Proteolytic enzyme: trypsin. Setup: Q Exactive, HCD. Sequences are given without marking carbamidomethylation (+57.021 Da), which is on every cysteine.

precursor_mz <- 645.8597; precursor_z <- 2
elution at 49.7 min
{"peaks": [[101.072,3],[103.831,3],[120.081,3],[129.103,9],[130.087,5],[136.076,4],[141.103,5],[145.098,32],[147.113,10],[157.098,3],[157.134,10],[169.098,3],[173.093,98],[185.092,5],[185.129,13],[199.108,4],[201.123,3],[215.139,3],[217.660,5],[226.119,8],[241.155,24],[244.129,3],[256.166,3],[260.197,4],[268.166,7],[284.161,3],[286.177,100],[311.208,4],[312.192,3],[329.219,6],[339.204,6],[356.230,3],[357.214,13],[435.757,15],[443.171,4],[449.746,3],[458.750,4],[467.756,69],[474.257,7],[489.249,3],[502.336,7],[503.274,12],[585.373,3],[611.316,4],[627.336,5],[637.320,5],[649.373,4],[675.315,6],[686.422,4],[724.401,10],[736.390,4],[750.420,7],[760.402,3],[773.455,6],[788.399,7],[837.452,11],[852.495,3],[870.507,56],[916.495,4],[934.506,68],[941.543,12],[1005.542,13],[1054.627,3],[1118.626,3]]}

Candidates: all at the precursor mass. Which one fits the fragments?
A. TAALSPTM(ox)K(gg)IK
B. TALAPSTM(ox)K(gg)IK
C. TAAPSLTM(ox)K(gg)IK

B

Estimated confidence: 0.99
Peak annotations: 129.103: y1-H2O, 130.087: y1-NH3, 141.103: internal AP-CO, 145.098: a2, 147.113: y1, 157.098: internal PS-CO, 157.134: internal AL-CO, 169.098: internal AP, 173.093: b2, 185.092: internal PS, 185.129: internal AL, 256.166: internal ALA, 260.197: y2, 268.166: b3-H2O, 286.177: b3, 329.219: a4, 339.204: b4-H2O, 356.230: internal K(gg)I, 357.214: b4, 435.757: y7-CH4SO²⁺, 458.750: y7-H2O²⁺, 467.756: y7²⁺, 502.336: y3, 503.274: y8²⁺, 585.373: y4-CH4SO, 649.373: y4, 675.315: internal PSTM(ox)K(gg), 686.422: y5-CH4SO, 750.420: y5, 773.455: y6-CH4SO, 788.399: internal PSTM(ox)K(gg)I, 837.452: y6, 870.507: y7-CH4SO, 916.495: y7-H2O, 934.506: y7, 941.543: y8-CH4SO, 1005.542: y8, 1054.627: y9-CH4SO, 1118.626: y9